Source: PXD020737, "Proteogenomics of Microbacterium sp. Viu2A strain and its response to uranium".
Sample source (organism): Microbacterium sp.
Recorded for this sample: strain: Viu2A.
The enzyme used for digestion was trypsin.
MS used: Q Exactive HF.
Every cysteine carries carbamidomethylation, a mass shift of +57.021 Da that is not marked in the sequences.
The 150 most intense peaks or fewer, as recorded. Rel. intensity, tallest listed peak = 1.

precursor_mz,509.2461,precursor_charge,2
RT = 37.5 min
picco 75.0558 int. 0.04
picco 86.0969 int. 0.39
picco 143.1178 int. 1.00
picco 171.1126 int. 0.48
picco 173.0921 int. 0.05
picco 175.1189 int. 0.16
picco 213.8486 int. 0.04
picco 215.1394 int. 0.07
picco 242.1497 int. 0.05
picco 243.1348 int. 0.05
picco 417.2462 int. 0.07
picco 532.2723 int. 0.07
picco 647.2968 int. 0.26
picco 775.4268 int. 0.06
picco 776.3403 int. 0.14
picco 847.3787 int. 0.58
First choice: GIAEDDLER
Reliability: almost certain, 99%
Next best: -
Formula: C41H68N12O18
Calculated mass: 1016.4775 Da
Explained intensity: 95%
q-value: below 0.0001
Precursor neutral mass: 1016.478 Da
Peaks accounted for: 86.0969 L/I immonium, 143.1178 a2, 171.1126 b2, 175.1189 y1, 215.1394 int LE-CO, 242.1497 b3, 243.1348 int LE, 417.2462 y3, 532.2723 y4, 647.2968 y5, 776.3403 y6, 847.3787 y7